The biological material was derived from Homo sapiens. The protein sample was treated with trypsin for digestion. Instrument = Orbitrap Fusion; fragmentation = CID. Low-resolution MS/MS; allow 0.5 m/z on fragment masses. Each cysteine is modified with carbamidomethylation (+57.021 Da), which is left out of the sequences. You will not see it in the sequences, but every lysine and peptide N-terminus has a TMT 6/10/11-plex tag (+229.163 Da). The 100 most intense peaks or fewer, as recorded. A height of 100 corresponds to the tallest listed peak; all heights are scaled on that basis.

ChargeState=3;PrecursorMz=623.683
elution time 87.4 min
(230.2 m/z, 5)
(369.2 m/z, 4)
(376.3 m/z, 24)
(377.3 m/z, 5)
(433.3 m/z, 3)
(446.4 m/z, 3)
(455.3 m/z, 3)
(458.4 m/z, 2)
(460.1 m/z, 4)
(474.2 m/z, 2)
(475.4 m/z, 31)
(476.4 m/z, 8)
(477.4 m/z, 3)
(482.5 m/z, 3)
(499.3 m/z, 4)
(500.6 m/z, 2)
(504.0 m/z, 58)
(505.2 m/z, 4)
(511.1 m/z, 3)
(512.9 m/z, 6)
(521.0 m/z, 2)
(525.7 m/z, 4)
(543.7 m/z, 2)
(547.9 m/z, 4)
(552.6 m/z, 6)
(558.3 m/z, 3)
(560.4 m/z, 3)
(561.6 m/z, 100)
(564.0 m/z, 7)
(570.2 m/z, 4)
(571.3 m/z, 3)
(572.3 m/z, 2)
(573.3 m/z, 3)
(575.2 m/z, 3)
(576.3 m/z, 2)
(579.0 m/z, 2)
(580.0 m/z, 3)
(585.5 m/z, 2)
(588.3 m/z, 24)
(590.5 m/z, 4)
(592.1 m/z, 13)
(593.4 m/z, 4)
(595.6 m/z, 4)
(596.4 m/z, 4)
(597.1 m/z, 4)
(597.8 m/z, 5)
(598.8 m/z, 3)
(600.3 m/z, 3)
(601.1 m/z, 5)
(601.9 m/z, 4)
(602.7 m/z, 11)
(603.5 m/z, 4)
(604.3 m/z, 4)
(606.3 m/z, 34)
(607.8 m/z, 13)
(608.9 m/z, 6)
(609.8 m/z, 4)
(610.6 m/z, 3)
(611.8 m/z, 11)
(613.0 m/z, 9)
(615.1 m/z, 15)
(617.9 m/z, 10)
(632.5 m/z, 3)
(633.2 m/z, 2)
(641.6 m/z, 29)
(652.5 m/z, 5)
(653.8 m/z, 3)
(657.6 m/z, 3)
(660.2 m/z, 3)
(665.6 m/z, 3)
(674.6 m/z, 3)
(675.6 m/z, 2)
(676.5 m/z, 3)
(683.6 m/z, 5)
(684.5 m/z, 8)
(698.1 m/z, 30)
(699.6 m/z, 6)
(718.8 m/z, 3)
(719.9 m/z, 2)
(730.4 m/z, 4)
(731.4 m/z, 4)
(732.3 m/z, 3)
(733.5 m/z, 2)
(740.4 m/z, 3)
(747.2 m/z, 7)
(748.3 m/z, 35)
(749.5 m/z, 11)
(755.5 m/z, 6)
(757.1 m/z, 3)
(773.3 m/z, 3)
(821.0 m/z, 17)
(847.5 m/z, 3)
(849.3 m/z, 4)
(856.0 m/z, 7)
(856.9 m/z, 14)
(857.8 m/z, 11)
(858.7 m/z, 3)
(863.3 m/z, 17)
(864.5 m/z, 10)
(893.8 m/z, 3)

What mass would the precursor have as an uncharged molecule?
Evaluating 3 × (m/z − 1.00728) gives 1868.027 Da.

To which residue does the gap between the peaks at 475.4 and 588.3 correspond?
The difference is 112.9, which corresponds to leucine or isoleucine (L/I), residue mass 113.1.

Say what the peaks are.
y1 376.3 | y1+i 377.3 | y2 475.4 | y2+i 476.4 | b2 499.3 | b7^2 504.0 | y8^2 or b8^2 561.6 | y3 588.3 | p-18^3 617.9 | b9^2 641.6 | b10^2 698.1 | y4 748.3 | y5 863.3 | y5+i 864.5

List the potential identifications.
RIFTGSDDCLVK
Estimated confidence: very strong
Also possible: -

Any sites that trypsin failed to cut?
The chain stayed uncut after R1, which makes 1.

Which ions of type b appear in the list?
b2, b7, b9 and b10.

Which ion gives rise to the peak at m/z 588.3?
The peak at m/z 588.3 belongs to y3, i.e. the last 3 residues (LVK), charge 1+.

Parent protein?
Bromodomain and WD repeat-containing protein 1 (BRWD1, Q9NSI6), residues 200 to 211; the same sequence is also encoded elsewhere (other genes: 2).